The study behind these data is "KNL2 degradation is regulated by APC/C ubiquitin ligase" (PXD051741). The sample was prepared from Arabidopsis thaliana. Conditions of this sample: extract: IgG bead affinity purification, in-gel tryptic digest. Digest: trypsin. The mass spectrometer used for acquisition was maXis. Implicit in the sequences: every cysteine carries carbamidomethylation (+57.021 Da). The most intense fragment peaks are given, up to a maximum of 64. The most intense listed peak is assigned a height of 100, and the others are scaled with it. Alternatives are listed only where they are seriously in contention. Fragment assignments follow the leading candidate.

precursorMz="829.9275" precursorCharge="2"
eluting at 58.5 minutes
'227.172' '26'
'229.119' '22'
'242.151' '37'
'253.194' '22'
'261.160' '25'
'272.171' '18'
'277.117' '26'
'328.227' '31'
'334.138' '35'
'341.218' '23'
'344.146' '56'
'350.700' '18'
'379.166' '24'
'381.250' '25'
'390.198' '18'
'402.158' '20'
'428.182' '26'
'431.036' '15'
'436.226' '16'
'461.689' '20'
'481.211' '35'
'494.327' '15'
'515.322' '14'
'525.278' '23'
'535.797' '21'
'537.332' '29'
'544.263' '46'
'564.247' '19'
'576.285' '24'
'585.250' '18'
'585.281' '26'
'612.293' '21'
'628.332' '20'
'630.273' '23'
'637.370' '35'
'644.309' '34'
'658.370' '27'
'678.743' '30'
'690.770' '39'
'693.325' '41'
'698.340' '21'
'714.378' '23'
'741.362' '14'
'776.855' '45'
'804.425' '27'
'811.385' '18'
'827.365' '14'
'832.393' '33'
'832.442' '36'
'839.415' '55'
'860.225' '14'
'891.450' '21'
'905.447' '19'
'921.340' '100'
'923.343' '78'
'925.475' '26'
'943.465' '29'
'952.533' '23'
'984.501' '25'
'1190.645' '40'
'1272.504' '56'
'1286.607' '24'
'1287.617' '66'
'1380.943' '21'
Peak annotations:
b2: 227.172
y2-H2O: 242.151
b3: 328.227
b4-H2O: 381.250
y5-H2O: 585.281
b6: 628.332
b8-NH3: 839.415
b9-H2O: 925.475
b9: 943.465
b12: 1286.607
Rank 1: LLTANDDLSLDDLQI
Reliability: 0.90
Calculated mass: 1657.8410 Da
Error: -0.4 ppm
Backbone bonds with an ion: 5 of 14
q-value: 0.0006
Observed mass: 1657.840 Da
Order not fixed by the main ion series: A4-D6, D7-S9, L10-D12, L13-I15